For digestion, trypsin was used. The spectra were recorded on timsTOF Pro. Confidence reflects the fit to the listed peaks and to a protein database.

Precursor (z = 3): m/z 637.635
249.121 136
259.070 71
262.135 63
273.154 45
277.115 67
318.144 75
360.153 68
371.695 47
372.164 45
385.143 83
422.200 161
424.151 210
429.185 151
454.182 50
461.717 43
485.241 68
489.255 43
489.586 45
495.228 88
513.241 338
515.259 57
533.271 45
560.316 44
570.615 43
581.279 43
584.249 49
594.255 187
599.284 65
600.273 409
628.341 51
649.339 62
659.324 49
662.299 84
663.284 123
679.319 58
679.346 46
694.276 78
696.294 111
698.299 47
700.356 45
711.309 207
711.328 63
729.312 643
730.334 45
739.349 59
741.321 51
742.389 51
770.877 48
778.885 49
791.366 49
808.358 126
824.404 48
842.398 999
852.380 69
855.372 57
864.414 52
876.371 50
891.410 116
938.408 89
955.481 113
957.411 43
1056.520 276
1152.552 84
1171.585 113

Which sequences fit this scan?
FEM(+15.99)LGFNTLLESHNDK
How sure: secure
Next best: nothing close

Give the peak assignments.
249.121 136 a2
259.070 71 unassigned
262.135 63 y2
273.154 45 unassigned
277.115 67 b2
318.144 75 int M(+15.99)LG
360.153 68 b3-CH4SO
371.695 47 unassigned
372.164 45 unassigned
385.143 83 unassigned
422.200 161 unassigned
424.151 210 b3
429.185 151 unassigned
454.182 50 unassigned
461.717 43 unassigned
485.241 68 unassigned
489.255 43 unassigned
489.586 45 unassigned
495.228 88 y4-H2O
513.241 338 y4
515.259 57 unassigned
533.271 45 unassigned
560.316 44 unassigned
570.615 43 unassigned
581.279 43 unassigned
584.249 49 unassigned
594.255 187 b5
599.284 65 unassigned
600.273 409 y5
628.341 51 unassigned
649.339 62 unassigned
659.324 49 y11²⁺
662.299 84 unassigned
663.284 123 unassigned
679.319 58 y12-NH3²⁺
679.346 46 unassigned
694.276 78 unassigned
696.294 111 unassigned
698.299 47 unassigned
700.356 45 unassigned
711.309 207 y6-H2O
711.328 63 unassigned
729.312 643 y6
730.334 45 unassigned
739.349 59 unassigned
741.321 51 b6
742.389 51 unassigned
770.877 48 unassigned
778.885 49 unassigned
791.366 49 b7-CH4SO
808.358 126 unassigned
824.404 48 y7-H2O
842.398 999 y7
852.380 69 unassigned
855.372 57 b7
864.414 52 unassigned
876.371 50 unassigned
891.410 116 unassigned
938.408 89 b8-H2O
955.481 113 y8
957.411 43 unassigned
1056.520 276 y9
1152.552 84 y10-H2O
1171.585 113 unassigned

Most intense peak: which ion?
m/z 842.398, ion y7, the last 7 residues (LESHNDK), charge 1+.